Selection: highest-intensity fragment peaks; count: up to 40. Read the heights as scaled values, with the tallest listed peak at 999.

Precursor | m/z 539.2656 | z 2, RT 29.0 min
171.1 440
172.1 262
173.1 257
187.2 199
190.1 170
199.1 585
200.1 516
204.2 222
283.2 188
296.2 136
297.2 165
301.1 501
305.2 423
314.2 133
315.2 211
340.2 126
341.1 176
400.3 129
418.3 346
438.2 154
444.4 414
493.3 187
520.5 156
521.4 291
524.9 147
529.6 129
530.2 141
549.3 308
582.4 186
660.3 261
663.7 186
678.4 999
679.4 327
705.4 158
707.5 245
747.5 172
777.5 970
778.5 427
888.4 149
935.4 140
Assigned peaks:
ion	m/z
y2	204.2
y3	305.2
y4	418.3
y5	549.3
y6	678.4
y7	777.5
b2	173.1
b3	301.1
b6	660.3
y2-NH3	187.2
b3-H2O	283.2
b4 or y4-H2O	400.3
precursor-H2O++	530.2
y6 M+1	679.4
y7 M+1	778.5
Proposed sequence: DGQVEMLTGK (secure)
Formula: C44H76N12O17S | Calculated monoisotopic mass: 1076.5172 Da | Precursor mass error: -0.5 ppm | Intensity explained: 50% | Backbone bonds with an ion: 7 of 9 | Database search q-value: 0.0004 | Precursor neutral mass: 1076.517 Da | Order taken from the database: D1-G2, G9-K10

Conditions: Experimental condition: organism: enrichment culture (Acetobacterium wieringae and Comamonas sp.); material: cells; medium: H2/bicarbonate minimal medium; treatment: no isoprene; time: 10 days. The digesting enzyme was trypsin. Instrument: Orbitrap Fusion Lumos (fragmentation by HCD). The fragment scans are low resolution (about ±0.5 m/z).